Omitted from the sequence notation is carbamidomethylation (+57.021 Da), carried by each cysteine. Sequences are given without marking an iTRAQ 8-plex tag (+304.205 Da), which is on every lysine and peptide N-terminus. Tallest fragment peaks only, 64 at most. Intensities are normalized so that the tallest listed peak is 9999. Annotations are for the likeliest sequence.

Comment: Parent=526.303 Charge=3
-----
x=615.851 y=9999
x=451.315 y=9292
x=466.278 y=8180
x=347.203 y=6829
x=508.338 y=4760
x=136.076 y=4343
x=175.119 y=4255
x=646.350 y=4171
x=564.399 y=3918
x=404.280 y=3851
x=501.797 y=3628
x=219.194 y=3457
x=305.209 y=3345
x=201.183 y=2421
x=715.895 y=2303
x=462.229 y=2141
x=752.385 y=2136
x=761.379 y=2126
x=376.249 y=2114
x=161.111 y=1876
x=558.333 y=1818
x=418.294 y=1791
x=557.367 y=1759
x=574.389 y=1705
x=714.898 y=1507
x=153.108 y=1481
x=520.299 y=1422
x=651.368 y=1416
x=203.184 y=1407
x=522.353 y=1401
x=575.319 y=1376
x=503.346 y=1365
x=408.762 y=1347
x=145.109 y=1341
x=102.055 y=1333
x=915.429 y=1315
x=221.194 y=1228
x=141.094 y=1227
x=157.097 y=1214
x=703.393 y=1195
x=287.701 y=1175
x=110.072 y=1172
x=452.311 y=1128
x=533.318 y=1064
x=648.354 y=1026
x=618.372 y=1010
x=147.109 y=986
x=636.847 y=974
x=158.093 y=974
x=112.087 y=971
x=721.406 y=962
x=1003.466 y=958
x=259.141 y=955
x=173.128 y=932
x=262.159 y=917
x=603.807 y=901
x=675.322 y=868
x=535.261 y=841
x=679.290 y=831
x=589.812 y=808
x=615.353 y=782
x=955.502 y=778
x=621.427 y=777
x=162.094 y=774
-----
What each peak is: 175.119 [y1], 347.203 [y3], 462.229 [y4], 575.319 [y5], 646.350 [y6], 761.379 [y7], 418.294 [b1], 574.389 [b2], 287.701 [b2^2], 408.762 [b4^2], 466.278 [b5^2], 501.797 [b6^2], 558.333 [b7^2], 615.851 [b8^2], 651.368 [b9^2], 158.093 [y1-NH3], 259.141 [y2-NH3], 557.367 [b2-NH3], 520.299 [p-H2O^3], 102.055 [E immonium], 112.087 [R-NH3 immonium], 305.209 [whole tag]
Putative IDs:
#1 LRLEDAIN[+0.9840]ATR, very high
Modifications: deamidation on N8 | Molecular formula: C60[13C]7H117N20[15N]O22 | Matched intensity: 46% | Cleavages seen: 9 of 10 | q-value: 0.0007 | Source protein: Chaperonin GroEL, chloroplastic (groEL, A0T0H6) | Position in protein: 394-404 | Species: Phaeodactylum tricornutum | Observed mass: 1575.887 Da | Stretches of unproven order: L3-E4

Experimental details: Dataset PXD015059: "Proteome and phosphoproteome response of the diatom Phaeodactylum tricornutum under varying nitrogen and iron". The sample is from Phaeodactylum tricornutum. Conditions of this sample: material: cells. Cleaved with trypsin. The peptides were measured on LTQ Orbitrap Velos.